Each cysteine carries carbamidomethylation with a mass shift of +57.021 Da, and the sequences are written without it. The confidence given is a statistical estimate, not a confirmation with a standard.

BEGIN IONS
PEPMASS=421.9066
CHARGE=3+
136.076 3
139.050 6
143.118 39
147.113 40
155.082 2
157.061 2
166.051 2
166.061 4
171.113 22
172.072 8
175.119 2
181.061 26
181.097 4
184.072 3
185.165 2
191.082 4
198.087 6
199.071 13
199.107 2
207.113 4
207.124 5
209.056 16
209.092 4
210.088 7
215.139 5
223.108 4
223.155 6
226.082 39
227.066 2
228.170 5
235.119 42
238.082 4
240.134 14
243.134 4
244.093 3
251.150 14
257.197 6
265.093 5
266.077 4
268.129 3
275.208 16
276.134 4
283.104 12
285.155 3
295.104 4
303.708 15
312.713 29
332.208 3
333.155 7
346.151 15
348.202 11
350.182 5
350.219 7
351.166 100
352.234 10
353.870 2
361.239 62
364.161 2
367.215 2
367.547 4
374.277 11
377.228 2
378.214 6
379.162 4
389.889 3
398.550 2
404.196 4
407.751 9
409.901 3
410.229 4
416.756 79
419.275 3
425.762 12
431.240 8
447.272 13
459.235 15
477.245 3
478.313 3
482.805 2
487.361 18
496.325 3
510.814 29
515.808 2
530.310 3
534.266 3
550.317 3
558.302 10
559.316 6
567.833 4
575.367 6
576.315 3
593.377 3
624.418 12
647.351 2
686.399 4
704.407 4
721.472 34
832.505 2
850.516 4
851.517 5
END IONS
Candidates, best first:
- ENGLEPHLVKK 99%
Chemical formula: C56H94N16O17
Matched intensity: 46%
Cleavages seen: 9 of 10
Source protein: Serine-protein kinase ATM (ATM, Q13315)
Location: 1182-1192
Species: Homo sapiens
What each peak is: y1 at 147.113 | b2-H2O at 226.082 | b2-NH3 at 227.066 | b2 at 244.093 | y2-H2O at 257.197 | y2 at 275.208 | b3-H2O at 283.104 | NGL internal at 285.155 | y5++ at 312.713 | EPH-H2O internal at 346.151 | PHL internal at 348.202 | HLV internal at 350.219 | y6++ at 361.239 | EPH internal at 364.161 | y3 at 374.277 | y7-H2O++ at 416.756 | y7++ at 425.762 | PHLV internal at 447.272 | LEPH internal at 477.245 | HLVK internal at 478.313 | y4 at 487.361 | y9++ at 510.814 | y10-NH3++ at 559.316 | y10++ at 567.833 | PHLVK internal at 575.367 | y5 at 624.418 | y6 at 721.472 | y7-H2O at 832.505 | y7 at 850.516

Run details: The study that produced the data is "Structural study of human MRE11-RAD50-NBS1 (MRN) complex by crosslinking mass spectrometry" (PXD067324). Source species: Homo sapiens. Experimental condition: material: purified recombinant MRN complex with ATM and DNA; strain: Expi293F (expression host); treatment: BS3 crosslinking with 80 bp dsDNA, ATP and ATM; extract: in-gel trypsin digest. The peptides result from digestion with trypsin. What were the spectra measured on? Orbitrap Exploris 480. Peaks come from MaxQuant's processed lists, in which most multiply charged fragments are given as 1+.